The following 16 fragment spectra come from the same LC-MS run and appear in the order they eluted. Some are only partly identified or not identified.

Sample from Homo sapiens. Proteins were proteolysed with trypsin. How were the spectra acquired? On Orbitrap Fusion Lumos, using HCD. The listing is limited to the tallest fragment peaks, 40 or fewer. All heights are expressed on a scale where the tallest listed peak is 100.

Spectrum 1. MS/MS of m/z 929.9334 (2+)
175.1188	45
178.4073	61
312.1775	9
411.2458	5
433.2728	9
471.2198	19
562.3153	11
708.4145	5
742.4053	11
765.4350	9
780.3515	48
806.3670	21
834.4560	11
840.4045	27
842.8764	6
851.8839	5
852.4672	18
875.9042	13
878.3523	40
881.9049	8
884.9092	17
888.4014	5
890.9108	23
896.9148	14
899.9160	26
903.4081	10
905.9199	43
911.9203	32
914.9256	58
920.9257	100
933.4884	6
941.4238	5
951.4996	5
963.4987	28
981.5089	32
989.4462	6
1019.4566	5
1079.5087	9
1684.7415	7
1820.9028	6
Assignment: (+304.21)-QEYDESGPSIVHR with a calcium ion in place of two protons (+37.947 Da) (unlocalised) 0.90
Measured neutral mass: 1857.852 Da
Fragment assignments: y1 at 175.1188, y2 at 312.1775, y3 at 411.2458, b1 at 433.2728, b2 at 562.3153, y6 at 708.4145, y7 at 765.4350, y8-H2O at 834.4560, b12++ at 842.8764, y8 at 852.4672, b4 at 878.3523, parent-H2O++ at 920.9257, y9-H2O at 963.4987, y9 at 981.5089, b12 at 1684.7415

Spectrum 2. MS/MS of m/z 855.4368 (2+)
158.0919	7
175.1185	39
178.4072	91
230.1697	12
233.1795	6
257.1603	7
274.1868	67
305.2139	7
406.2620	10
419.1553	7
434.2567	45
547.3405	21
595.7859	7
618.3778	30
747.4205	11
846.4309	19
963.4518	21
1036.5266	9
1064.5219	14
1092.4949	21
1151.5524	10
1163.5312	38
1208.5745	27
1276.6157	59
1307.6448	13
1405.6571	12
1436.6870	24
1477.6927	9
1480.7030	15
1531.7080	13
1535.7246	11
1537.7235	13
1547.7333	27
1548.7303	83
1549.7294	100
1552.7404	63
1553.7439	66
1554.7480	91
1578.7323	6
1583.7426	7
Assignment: (+304.21)-ELAED(-18.01)GYSGVEVR 0.75; alternatively (+304.21)-ELAEDGYS(-18.01)GVEVR 0.10; alternatively something else 0.15
The peaks do not settle the modification site.
Protein match: Small ribosomal subunit protein uS3 (RPS3, P23396); Measured neutral mass: 1708.859 Da
Fragment assignments for the first candidate: y1-NH3 at 158.0919, y1 at 175.1185, y2-NH3 at 257.1603, y2 at 274.1868, intact tag at 305.2139, a1 at 406.2620, b1 at 434.2567, b2 at 547.3405, b3 at 618.3778, b4 at 747.4205, parent-H2O++ at 846.4309, y9 at 963.4518, a7 at 1036.5266, b7 at 1064.5219, y10 at 1092.4949, b8 at 1151.5524, y11 at 1163.5312, b9 at 1208.5745, y12 at 1276.6157, b10 at 1307.6448, b11 at 1436.6870

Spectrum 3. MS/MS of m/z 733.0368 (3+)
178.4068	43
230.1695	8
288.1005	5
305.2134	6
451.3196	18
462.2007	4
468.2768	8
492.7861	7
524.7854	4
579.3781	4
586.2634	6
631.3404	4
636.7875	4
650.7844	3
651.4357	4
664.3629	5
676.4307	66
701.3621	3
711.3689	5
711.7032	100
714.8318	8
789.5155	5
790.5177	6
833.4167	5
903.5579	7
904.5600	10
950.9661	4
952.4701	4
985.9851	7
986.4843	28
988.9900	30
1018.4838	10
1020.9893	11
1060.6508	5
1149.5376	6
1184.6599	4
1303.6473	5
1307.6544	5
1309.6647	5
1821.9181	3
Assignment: (+304.21)-YYTSASGDEM(+15.99)VSLK(+304.21) with a sodium ion in place of a proton (+21.982 Da); the site is not settled 0.40; alternatively something else 0.60
Measured neutral mass: 2196.089 Da
Fragment assignments: intact tag at 305.2134, y1 at 451.3196, b1 at 468.2768, y6-CH4SO++ at 492.7861, y6++ at 524.7854, b2 at 631.3404, y3 at 651.4357, parent-CH4SO+++ at 711.7032, b8 at 1149.5376, y9 at 1307.6544

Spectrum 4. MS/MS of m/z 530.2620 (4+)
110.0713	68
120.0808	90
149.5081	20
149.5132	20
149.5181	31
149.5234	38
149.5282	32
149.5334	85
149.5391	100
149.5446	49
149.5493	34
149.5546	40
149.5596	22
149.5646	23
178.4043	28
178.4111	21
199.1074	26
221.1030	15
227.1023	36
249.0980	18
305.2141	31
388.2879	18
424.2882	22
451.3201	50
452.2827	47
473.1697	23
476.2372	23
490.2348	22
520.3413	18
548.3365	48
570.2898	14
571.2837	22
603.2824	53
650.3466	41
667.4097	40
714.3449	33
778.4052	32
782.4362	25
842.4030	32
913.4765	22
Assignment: (+304.21)-FM(+15.99)DQHPEMDFS(-18.01)K(+304.21) 0.90
Explained intensity: 47%; Backbone bonds with an ion: 9 of 11; Protein match: Nuclear migration protein nudC (NUDC, Q9Y266); Measured neutral mass: 2117.019 Da
Fragment assignments: Imm-H at 110.0713, Imm-F at 120.0808, intact tag at 305.2141, a1 at 424.2882, y1 at 451.3201, b1 at 452.2827, internal PEMD at 473.1697, b5++ at 490.2348, y2 at 520.3413, y7++ at 570.2898, b7++ at 603.2824, b3-CH4SO at 650.3466, y3 at 667.4097, b3 at 714.3449, b4-CH4SO at 778.4052, y4 at 782.4362, b4 at 842.4030, y5 at 913.4765

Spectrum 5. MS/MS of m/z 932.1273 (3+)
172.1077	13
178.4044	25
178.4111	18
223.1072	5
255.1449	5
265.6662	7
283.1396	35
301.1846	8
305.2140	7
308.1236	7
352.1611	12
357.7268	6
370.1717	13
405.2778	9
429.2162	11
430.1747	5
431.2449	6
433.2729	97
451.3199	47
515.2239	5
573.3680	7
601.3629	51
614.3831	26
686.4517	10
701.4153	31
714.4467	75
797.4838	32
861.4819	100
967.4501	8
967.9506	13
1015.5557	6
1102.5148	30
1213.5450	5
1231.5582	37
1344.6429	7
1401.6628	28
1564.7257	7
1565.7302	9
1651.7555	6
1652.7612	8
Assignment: (+304.21)-QPAIM(+15.99)PGQSYGLED(-18.01)GSC(+57.02)SYK(+304.21) 0.45; alternatively (+304.21)-QPAIM(+15.99)PGQSYGLEDGS(-18.01)C(+57.02)SYK(+304.21) 0.45; alternatively something else 0.10
The peaks do not settle the modification site.
Protein match: Heterogeneous nuclear ribonucleoprotein L (HNRNPL, P14866); Measured neutral mass: 2793.360 Da
Fragment assignments for the first candidate: internal PGQ at 283.1396, intact tag at 305.2140, internal SYG at 308.1236, internal PGQS at 370.1717, a1 at 405.2778, internal PAIM(+15.99) at 429.2162, internal M(+15.99)PGQ at 430.1747, b1 at 433.2729, y1 at 451.3199, a3 at 573.3680, b3 at 601.3629, y2 at 614.3831, a4 at 686.4517, y3 at 701.4153, b4 at 714.4467, b5-CH4SO at 797.4838, b5 at 861.4819, y15++ at 967.4501, y15++ isotope at 967.9506, b7 at 1015.5557, y7 at 1102.5148, y8-H2O at 1213.5450, y8 at 1231.5582, y9 at 1344.6429, y10 at 1401.6628, y11 at 1564.7257, y11 isotope at 1565.7302, y12 at 1651.7555, y12 isotope at 1652.7612

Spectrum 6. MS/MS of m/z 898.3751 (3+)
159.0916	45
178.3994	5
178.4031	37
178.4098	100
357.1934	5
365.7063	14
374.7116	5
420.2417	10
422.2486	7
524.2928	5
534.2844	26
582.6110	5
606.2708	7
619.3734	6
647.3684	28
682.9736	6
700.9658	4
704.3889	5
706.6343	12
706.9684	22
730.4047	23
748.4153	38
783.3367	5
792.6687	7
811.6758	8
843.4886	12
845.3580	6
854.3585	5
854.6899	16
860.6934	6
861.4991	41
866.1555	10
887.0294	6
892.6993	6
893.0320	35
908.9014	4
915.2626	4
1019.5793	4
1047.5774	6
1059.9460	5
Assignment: (+304.21)-DNLTLWTSENQGDEGDAGEGEN plus a calcium ion in place of two protons (+37.947 Da), site not determined 0.40; alternatively something else 0.60
Measured neutral mass: 2692.103 Da
Fragment assignments: Imm-W at 159.0916, b1 at 420.2417, b2 at 534.2844, a3 at 619.3734, b3 at 647.3684, b4-H2O at 730.4047, b4 at 748.4153, b5-H2O at 843.4886, b5 at 861.4991, parent-NH3+++ at 892.6993, y9 at 915.2626, a6 at 1019.5793, b6 at 1047.5774

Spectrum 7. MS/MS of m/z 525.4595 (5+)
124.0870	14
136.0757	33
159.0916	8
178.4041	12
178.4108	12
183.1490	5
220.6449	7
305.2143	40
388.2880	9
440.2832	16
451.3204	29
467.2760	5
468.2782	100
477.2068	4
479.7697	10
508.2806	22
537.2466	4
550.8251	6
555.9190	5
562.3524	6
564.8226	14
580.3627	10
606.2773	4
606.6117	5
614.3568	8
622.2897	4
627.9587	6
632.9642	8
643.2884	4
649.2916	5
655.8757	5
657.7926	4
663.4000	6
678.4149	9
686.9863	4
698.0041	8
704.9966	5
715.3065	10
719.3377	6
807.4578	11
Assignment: (+304.21)-YPIEHGIITNWDDM(+15.99)EK(+304.21) and a calcium ion in place of two protons (+37.947 Da), position not fixed by the fragments 0.35; alternatively something else 0.65
Measured neutral mass: 2622.261 Da
Fragment assignments: Imm-Y at 136.0757, Imm-W at 159.0916, intact tag at 305.2143, a1 at 440.2832, y1 at 451.3204, b1 at 468.2782, y2-H2O at 562.3524, y2 at 580.3627, y12+++ at 606.2773, y12+++ isotope at 606.6117, b8++ at 614.3568, y13+++ at 649.2916, b9-H2O++ at 655.8757, y3-CH4SO at 663.4000, b3 at 678.4149, y14+++ at 686.9863, y15+++ at 719.3377, b4 at 807.4578

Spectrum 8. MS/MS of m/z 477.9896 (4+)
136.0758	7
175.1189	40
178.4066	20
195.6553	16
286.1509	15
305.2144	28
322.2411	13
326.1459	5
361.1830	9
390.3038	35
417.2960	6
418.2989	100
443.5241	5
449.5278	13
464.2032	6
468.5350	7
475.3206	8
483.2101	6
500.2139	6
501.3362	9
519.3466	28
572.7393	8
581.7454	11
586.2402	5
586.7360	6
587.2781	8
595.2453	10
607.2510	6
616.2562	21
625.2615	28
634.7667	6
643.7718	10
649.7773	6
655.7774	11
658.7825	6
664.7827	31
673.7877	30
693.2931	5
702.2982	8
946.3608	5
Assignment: (+304.21)-ITPSYVAFTPEGER plus a calcium ion in place of two protons (+37.947 Da), site not determined 0.30; alternatively something else 0.70
Measured neutral mass: 1907.929 Da
Fragment assignments: Imm-Y at 136.0758, y1 at 175.1189, y2-H2O at 286.1509, intact tag at 305.2144, y3 at 361.1830, a1 at 390.3038, b1 at 418.2989, b2-H2O at 501.3362, b2 at 519.3466, y10-NH3++ at 595.2453

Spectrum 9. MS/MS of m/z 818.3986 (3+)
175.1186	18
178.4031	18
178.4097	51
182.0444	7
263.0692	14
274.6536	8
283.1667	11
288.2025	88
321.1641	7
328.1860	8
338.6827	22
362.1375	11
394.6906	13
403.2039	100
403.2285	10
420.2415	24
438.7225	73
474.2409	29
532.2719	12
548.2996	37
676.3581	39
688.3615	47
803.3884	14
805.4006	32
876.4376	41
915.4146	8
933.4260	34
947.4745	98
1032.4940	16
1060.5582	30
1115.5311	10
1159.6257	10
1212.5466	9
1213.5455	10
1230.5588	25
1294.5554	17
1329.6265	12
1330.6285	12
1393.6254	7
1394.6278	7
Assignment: (+304.21)-DQQEAALVDM(+31.99)VNDGVEDLR 0.85; alternatively something else 0.15
Explained intensity: 52%; Backbone bonds with an ion: 14 of 18; Protein match: Glutathione S-transferase P (GSTP1, P09211); Measured neutral mass: 2452.174 Da
Fragment assignments: y1 at 175.1186, y2 at 288.2025, internal LVD at 328.1860, y3 at 403.2285, b1 at 420.2415, y4 at 532.2719, b2 at 548.2996, b3 at 676.3581, y6 at 688.3615, y7 at 803.3884, b4 at 805.4006, b5 at 876.4376, b6 at 947.4745, b7 at 1060.5582, b8 at 1159.6257, y11 at 1294.5554, y12 at 1393.6254, y12 isotope at 1394.6278

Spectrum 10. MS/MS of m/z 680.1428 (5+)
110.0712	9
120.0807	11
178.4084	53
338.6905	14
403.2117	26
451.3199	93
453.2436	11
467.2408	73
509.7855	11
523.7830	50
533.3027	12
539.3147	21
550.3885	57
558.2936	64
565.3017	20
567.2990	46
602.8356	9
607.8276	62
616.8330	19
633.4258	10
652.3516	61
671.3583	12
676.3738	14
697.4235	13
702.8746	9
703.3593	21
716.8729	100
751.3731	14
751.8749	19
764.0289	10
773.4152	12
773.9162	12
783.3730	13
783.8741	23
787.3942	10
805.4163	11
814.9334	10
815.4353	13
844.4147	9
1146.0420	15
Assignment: (+304.21)-AYHEQLSVAEITNAC(+57.02)FEPANQM(+15.99)VK(+304.21) + a sodium ion in place of a proton (+21.982 Da) (site open) 0.90
Measured neutral mass: 3395.678 Da
Fragment assignments: Imm-H at 110.0712, Imm-F at 120.0807, b3++ at 338.6905, b4++ at 403.2117, y1 at 451.3199, b5++ at 467.2408, b6++ at 523.7830, b2 at 539.3147, y2 at 550.3885, b7-H2O++ at 558.2936, b7++ at 567.2990, b8-H2O++ at 607.8276, b8++ at 616.8330, y3-CH4SO at 633.4258, b9++ at 652.3516, y9-CH4SO++ at 671.3583, b3 at 676.3738, y3 at 697.4235, y9++ at 703.3593, b10++ at 716.8729, y10-CH4SO++ at 751.3731, y10-CH4SO++ isotope at 751.8749, b11++ at 773.4152, b11++ isotope at 773.9162, y10++ at 783.3730, y10++ isotope at 783.8741, b4 at 805.4163, b12-H2O++ at 814.9334, b12-H2O++ isotope at 815.4353

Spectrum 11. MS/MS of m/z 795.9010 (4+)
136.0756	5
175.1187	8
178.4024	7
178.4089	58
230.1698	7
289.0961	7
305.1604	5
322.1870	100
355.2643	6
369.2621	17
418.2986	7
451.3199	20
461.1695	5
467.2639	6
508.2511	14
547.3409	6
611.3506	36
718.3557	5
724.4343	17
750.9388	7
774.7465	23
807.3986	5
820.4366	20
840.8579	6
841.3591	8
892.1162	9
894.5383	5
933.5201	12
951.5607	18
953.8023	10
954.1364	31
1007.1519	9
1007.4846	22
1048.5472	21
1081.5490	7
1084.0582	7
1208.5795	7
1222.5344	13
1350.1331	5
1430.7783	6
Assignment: (+304.21)-K(+304.21)PALGFYDTSEENYQALDADFR plus a sodium ion in place of a proton (+21.982 Da), site not determined 0.40; alternatively something else 0.60
Measured neutral mass: 3179.575 Da
Fragment assignments: Imm-Y at 136.0756, y1 at 175.1187, y2-NH3 at 305.1604, y2 at 322.1870, b1++ at 369.2621, y4 at 508.2511, y6-H2O at 718.3557, b8++ at 750.9388, y7 at 807.3986, y14++ at 840.8579, y14++ isotope at 841.3591, y21++ at 1222.5344

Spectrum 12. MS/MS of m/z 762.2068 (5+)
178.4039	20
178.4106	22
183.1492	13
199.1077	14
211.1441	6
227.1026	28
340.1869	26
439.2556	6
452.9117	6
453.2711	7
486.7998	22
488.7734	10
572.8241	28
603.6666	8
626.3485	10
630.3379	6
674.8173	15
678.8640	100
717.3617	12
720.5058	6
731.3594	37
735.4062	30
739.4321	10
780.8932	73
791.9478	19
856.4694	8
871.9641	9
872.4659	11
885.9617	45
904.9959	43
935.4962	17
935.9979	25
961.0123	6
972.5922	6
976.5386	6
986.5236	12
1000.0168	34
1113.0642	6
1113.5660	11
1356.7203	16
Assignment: (+304.21)-YASIC(+57.02)QQNGIVPIVEPEILPDGDHDLK(+304.21)R, carrying a sodium ion in place of a proton (+21.982 Da) at an undetermined site 0.40; alternatively something else 0.60
Measured neutral mass: 3805.998 Da
Fragment assignments: internal PI-CO at 183.1492, internal PE-CO at 199.1077, internal PI at 211.1441, internal PE at 227.1026, internal PEI at 340.1869, internal ILPD at 439.2556, y9+++ at 452.9117, internal PEIL at 453.2711, y5++ at 486.7998, y7++ at 572.8241, y13+++ at 603.6666, b3 at 626.3485, y8++ at 630.3379, y9++ at 678.8640, y3 at 720.5058, y10++ at 735.4062, b4 at 739.4321, y11++ at 791.9478, y12++ at 856.4694, y13++ at 904.9959, y5 at 972.5922, y9 at 1356.7203

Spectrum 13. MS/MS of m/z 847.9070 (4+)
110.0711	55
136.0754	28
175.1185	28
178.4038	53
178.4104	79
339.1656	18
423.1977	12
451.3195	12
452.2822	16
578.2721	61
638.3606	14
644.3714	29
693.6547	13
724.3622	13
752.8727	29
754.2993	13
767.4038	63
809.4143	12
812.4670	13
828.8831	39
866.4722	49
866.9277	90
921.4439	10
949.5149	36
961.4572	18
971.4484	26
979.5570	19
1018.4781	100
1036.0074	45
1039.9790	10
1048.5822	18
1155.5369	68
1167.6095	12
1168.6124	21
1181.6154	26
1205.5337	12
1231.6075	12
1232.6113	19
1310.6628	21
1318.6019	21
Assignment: (+304.21)-FWEVISDEHGIDPTGT(-18.01)YHGDSDLQLDR 0.45; alternatively (+304.21)-FWEVISDEHGIDPT(-18.01)GTYHGDSDLQLDR 0.45
The peaks do not settle the modification site.
Protein match: Tubulin beta chain (TUBB, P07437); Measured neutral mass: 3387.599 Da
Fragment assignments for the first candidate: Imm-H at 110.0711, Imm-Y at 136.0754, y1 at 175.1185, internal PTGT(-18.01) at 339.1656, internal HGID at 423.1977, b1 at 452.2822, y10++ at 578.2721, b2 at 638.3606, y5 at 644.3714, y19+++ at 693.6547, b9++ at 724.3622, b10++ at 752.8727, b3 at 767.4038, b11++ at 809.4143, y15++ at 828.8831, b4 at 866.4722, b12++ at 866.9277, y8 at 961.4572, y18++ at 971.4484, b5 at 979.5570, y9 at 1018.4781, b16++ at 1036.0074, y19++ at 1039.9790, b6-H2O at 1048.5822, y10 at 1155.5369, b7 at 1181.6154, y22++ at 1205.5337, b8 at 1310.6628, y11 at 1318.6019

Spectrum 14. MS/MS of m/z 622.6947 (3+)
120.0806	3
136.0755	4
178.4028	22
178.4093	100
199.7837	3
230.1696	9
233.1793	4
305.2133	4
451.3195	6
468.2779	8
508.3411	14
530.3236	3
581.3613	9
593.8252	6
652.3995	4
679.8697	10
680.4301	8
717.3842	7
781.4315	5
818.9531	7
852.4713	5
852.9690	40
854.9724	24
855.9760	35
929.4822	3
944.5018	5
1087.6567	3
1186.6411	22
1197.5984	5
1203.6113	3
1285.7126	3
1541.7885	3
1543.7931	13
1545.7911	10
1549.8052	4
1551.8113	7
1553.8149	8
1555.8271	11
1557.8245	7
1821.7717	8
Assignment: (+304.21)-YIVPMLTVDGK(+304.21), carrying a sodium ion in place of a proton (+21.982 Da) at an undetermined site 0.90
Protein match: Aldo-keto reductase family 1 member A1 (AKR1A1, P14550); Measured neutral mass: 1865.062 Da
Fragment assignments: Imm-Y at 136.0755, intact tag at 305.2133, y1 at 451.3195, b1 at 468.2779, y2 at 508.3411, b2 at 581.3613, y8++ at 593.8252, b3 at 680.4301, y8 at 1186.6411, y9 at 1285.7126

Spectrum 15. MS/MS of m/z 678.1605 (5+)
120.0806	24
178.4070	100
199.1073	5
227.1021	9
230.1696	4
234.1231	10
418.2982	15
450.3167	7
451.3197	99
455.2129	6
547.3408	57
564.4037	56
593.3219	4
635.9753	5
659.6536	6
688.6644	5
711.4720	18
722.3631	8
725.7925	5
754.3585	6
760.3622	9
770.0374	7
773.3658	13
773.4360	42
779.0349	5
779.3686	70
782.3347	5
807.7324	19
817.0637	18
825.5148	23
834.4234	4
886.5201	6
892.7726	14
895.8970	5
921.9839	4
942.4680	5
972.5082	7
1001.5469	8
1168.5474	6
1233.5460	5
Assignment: (+304.21)-IEPELDGSAQVTSHDASTNGLINFIK(+304.21) and a sodium ion in place of a proton (+21.982 Da), position not fixed by the fragments 0.40; alternatively something else 0.60
Measured neutral mass: 3385.766 Da
Fragment assignments: Imm-F at 120.0806, internal EP-CO at 199.1073, internal EP at 227.1021, b1 at 418.2982, y1 at 451.3197, internal PELD at 455.2129, b2 at 547.3408, y2 at 564.4037, y3 at 711.4720, b4 at 773.4360, y4 at 825.5148, y21+++ at 834.4234, b5 at 886.5201, y14++ at 921.9839, y15++ at 972.5082, b6 at 1001.5469, b20++ at 1168.5474

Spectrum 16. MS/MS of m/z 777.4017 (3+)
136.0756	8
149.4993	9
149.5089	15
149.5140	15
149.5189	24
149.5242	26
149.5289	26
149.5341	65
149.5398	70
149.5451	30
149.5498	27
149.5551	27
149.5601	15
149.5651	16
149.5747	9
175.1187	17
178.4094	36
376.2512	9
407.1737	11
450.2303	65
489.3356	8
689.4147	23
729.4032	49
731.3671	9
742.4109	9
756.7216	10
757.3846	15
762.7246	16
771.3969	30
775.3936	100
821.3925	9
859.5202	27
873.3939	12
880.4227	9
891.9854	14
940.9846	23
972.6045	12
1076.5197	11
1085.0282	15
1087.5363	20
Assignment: (+304.21)-AIAELGIYPAVDPLDSTSR plus a calcium ion in place of two protons (+37.947 Da), site not determined 0.40; alternatively something else 0.60
Measured neutral mass: 2329.183 Da
Fragment assignments: Imm-Y at 136.0756, y1 at 175.1187, b1 at 376.2512, y4 at 450.2303, b2 at 489.3356, b4 at 689.4147, y7-H2O at 757.3846, parent-H2O+++ at 771.3969, y7 at 775.3936, y15++ at 821.3925, b6 at 859.5202, b7 at 972.6045